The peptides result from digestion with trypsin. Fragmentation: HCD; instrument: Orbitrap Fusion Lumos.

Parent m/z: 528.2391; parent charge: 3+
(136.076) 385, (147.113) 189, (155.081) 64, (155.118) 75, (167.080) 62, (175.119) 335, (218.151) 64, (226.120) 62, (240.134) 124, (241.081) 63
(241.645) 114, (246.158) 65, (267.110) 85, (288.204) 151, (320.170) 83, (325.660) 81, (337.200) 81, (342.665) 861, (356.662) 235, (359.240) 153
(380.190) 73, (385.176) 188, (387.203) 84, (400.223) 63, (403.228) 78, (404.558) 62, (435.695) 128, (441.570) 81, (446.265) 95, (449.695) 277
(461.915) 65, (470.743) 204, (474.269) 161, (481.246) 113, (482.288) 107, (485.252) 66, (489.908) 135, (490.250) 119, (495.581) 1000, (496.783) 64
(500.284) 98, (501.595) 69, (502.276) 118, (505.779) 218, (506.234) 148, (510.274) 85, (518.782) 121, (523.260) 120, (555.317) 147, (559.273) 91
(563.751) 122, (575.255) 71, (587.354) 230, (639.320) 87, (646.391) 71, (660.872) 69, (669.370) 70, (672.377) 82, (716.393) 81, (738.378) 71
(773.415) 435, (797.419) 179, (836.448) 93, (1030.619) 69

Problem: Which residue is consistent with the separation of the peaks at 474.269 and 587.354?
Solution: Observed difference: 113.085. Matching residue: leucine or isoleucine (L/I). Residue mass: 113.084.

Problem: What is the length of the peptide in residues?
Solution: It contains 13 residues.

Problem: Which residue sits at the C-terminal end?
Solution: Arginine, symbol R.

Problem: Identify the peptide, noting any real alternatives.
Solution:
- YRADS(ph)HGELDLAR (99%)

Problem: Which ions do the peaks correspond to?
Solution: 136.076: imm. Y | 175.119: y1 | 246.158: y2 | 320.170: b2 | 356.662: b6-H3PO4++ | 359.240: y3 | 385.176: b7-H3PO4++ | 449.695: b8-H3PO4++ | 474.269: y4 | 490.250: y9-H3PO4++ | 495.581: p-H3PO4+++ | 506.234: b4 | 563.751: b10-H3PO4++ | 575.255: b5-H3PO4 | 587.354: y5 | 716.393: y6 | 773.415: y7

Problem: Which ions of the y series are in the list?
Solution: y1, y2, y3, y4, y5, y6 and y7.